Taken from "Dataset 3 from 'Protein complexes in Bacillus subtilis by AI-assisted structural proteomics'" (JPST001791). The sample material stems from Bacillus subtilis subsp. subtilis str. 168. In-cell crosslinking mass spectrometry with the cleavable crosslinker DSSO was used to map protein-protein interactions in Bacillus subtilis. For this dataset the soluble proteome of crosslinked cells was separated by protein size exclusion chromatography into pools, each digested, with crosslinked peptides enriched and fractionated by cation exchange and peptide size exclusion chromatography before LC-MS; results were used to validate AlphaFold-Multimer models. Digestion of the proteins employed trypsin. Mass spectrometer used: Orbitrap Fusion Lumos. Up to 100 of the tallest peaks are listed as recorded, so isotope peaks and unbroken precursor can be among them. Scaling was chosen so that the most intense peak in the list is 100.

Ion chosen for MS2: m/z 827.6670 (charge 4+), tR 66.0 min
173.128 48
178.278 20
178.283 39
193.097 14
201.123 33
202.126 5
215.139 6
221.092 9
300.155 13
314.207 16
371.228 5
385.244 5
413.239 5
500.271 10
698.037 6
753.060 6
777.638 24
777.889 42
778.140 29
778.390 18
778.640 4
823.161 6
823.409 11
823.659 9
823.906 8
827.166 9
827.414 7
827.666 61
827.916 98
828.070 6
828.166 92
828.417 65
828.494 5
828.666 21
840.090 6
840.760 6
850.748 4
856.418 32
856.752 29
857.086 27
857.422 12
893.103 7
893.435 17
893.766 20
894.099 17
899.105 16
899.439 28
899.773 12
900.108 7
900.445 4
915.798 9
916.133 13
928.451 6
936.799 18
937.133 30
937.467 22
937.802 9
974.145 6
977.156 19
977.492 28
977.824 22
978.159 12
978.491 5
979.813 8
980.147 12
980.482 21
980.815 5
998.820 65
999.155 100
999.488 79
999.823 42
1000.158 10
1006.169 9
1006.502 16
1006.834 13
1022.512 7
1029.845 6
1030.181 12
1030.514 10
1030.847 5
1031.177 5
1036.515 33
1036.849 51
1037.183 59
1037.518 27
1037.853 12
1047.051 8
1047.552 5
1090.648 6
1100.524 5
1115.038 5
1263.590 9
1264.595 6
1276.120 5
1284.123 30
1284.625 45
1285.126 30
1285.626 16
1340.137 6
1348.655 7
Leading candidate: SLLGEIQPLEGSVERGEHIYTGYFEQEVK (0.90)
Chemical formula: C148H227N37O49; Theoretical neutral mass: 3306.6408 Da; Bond coverage: 9 of 28; Source protein: Uncharacterized ABC transporter ATP-binding protein YfmM (yfmM, O34512); Position in protein: 369-397; Organism: Bacillus subtilis
Fragment annotation: 999.155 -> y26+++ isotope | 827.916 -> precursor++++ isotope | 828.166 -> precursor++++ 2nd isotope | 999.488 -> y26+++ 2nd isotope | 828.417 -> precursor++++ 3rd isotope | 998.820 -> y26+++ | 827.666 -> precursor++++ | 1037.183 -> y27+++ 2nd isotope | 1036.849 -> y27+++ isotope | 173.128 -> a2 | 1284.625 -> y22++ isotope | 999.823 -> y26+++ 3rd isotope | 777.889 -> y27++++ isotope | 201.123 -> b2 | 1036.515 -> y27+++ | 856.418 -> y22+++ | 937.133 -> y24+++ isotope | 1284.123 -> y22++ | 1285.126 -> y22++ 2nd isotope | 778.140 -> y27++++ 2nd isotope | 856.752 -> y22+++ isotope | 899.439 -> y23+++ isotope | 857.086 -> y22+++ 2nd isotope | 1037.518 -> y27+++ 3rd isotope | 777.638 -> y27++++ | 937.467 -> y24+++ 2nd isotope | 980.482 -> y25+++ 2nd isotope | 936.799 -> y24+++ | 778.390 -> y27++++ 3rd isotope | 314.207 -> b3 | 899.105 -> y23+++ | 1285.626 -> y22++ 3rd isotope | 193.097 -> internal-GY-CO | 300.155 -> internal-LGE | 980.147 -> y25+++ isotope | 857.422 -> y22+++ 3rd isotope | 899.773 -> y23+++ 2nd isotope | 823.409 -> precursor-NH3++++ | 500.271 -> b5 | 823.659 -> precursor-NH3++++ isotope | 221.092 -> internal-GY | 1263.590 -> y10 | 937.802 -> y24+++ 3rd isotope | 823.906 -> precursor-NH3++++ 2nd isotope | 979.813 -> y25+++ | 900.108 -> y23+++ 3rd isotope | 1264.595 -> y10 isotope | 823.161 -> precursor-H2O++++ | 928.451 -> y15++ | 413.239 -> internal-LLGE | 980.815 -> y25+++ 3rd isotope | 202.126 -> b2 isotope | 371.228 -> b4 | 1100.524 -> y9